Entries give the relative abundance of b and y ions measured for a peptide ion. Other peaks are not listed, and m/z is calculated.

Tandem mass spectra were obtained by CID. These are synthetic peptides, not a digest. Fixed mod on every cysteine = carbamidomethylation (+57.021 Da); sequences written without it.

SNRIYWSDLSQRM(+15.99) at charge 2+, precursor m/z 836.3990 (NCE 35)
<pre>
634.331:7 b5
650.329:50 y5
753.876:21 b12(2+)
1022.469:100 b8
</pre>

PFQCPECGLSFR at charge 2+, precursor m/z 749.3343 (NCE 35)
<pre>
245.128:8 b2
322.187:3 y2
373.187:16 b3
409.219:13 y3
483.229:8 y8(2+)
522.303:1 y4
533.218:18 b4
563.244:4 y9(2+)
579.325:10 y5
627.274:11 y10(2+)
630.270:1 b5
700.808:8 y11(2+)
739.356:12 y6
759.313:2 b6
868.398:4 y7
919.344:3 b7
965.451:100 y8
1089.449:7 b9
1125.482:53 y9
1176.481:1 b10
1253.540:16 y10
1323.550:2 b11
1400.609:2 y11
</pre>

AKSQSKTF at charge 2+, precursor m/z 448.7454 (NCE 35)
<pre>
166.086:12 y1
200.139:41 b2
251.635:4 b5(2+)
267.134:25 y2
287.171:4 b3
349.179:6 y6(2+)
366.206:31 b7(2+)
395.229:12 y3
413.227:22 y7(2+)
415.230:6 b4
482.261:16 y4
502.262:6 b5
610.320:10 y5
630.357:49 b6
697.352:100 y6
731.405:12 b7
</pre>

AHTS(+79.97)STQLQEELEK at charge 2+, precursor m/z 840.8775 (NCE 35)
<pre>
276.155:6 y2
310.151:15 b3
389.239:16 y3
477.149:8 b4
508.767:5 y8(2+)
518.282:35 y4
559.290:2 y9(2+)
564.181:4 b5
582.240:9 b10(2+)
602.806:5 y10(2+)
647.325:54 y5
665.229:7 b6
686.306:9 y11(2+)
703.303:9 b12(2+)
736.829:15 y12(2+)
767.825:14 b13(2+)
775.383:100 y6
793.288:74 b7
805.359:40 y13(2+)
888.467:66 y7
906.372:21 b8
1016.526:28 y8
1034.430:24 b9
1117.573:28 y9
1163.473:14 b10
1204.606:23 y10
1292.516:15 b11
1371.604:17 y11
1405.599:13 b12
1472.652:33 y12
1534.642:15 b13
</pre>

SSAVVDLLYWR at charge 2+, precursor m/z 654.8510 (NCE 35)
<pre>
246.108:5 b3
345.177:18 b4
361.198:38 y2
375.719:2 y5(2+)
444.245:15 b5
482.766:1 y7(2+)
524.262:100 y3
532.300:3 y8(2+)
559.272:10 b6
611.335:13 y10(2+)
637.346:66 y4
672.356:13 b7
750.430:14 y5
785.440:49 b8
865.457:47 y6
948.504:22 b9
964.525:52 y7
1063.594:11 y8
1134.583:14 b10
</pre>